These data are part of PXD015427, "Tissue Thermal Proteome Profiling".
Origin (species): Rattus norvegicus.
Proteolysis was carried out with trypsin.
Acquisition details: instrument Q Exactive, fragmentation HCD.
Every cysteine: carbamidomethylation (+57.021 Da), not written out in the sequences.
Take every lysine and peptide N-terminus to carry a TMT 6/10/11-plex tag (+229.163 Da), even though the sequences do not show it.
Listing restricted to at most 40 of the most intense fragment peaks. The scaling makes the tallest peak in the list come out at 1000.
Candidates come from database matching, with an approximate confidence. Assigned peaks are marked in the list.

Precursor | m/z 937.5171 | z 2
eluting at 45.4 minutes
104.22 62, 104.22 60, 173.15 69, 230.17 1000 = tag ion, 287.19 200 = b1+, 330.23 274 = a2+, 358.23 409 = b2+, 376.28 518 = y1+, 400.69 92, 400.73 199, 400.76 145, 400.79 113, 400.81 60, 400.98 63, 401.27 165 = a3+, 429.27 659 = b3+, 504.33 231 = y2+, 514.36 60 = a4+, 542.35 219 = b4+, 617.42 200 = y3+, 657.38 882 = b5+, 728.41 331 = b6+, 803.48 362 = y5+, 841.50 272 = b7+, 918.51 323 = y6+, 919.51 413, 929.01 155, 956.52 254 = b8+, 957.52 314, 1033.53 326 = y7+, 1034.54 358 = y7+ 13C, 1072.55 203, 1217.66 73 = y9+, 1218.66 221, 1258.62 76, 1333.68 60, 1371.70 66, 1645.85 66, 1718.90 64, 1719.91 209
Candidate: GAAIDALN(deam)DGELQK
Estimated confidence: almost certain
PTMs: deamidation on N8 | Share of listed intensity explained: 72% | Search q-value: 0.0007 | Measured neutral mass: 1873.020 Da